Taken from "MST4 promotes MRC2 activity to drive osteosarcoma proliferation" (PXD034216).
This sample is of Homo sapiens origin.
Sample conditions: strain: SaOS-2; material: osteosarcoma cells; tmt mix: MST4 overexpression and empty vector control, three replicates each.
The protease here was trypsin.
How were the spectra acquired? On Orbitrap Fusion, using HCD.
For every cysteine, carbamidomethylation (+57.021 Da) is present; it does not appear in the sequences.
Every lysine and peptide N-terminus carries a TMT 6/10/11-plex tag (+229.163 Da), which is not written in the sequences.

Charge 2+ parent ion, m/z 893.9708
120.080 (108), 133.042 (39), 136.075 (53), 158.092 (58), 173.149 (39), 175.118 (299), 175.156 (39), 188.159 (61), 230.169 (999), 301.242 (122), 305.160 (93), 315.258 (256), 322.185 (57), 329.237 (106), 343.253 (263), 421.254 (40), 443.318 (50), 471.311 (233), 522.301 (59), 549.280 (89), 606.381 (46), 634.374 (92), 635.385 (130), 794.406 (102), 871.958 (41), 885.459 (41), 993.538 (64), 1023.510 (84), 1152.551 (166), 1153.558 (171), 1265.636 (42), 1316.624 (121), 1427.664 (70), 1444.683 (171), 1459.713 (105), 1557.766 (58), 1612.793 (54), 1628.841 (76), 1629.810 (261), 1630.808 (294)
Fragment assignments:
175.118 → y1
322.185 → y2
421.254 → y3
522.301 → y4
635.385 → y5
993.538 → y8
1153.558 → y9
1316.624 → y10
1444.683 → y11
343.253 → b1
471.311 → b2
634.374 → b3
794.406 → b4
1023.510 → b6
1152.551 → b7
1265.636 → b8
158.092 → y1-NH3
305.160 → y2-NH3
1427.664 → y11-NH3
315.258 → a1
443.318 → a2
606.381 → a3
885.459 → precursor-NH3++
120.080 → imm F
133.042 → imm C(cam)
136.075 → imm Y
230.169 → tag ion
Best candidate: IQYCTQEITVFR, confident
PTMs: only the fixed ones; Formula: C77[13C]4H128N19[15N]O23S; Precursor mass error: -0.9 ppm; Explained intensity: 74%; Order not fixed by the main ion series: T5-Q6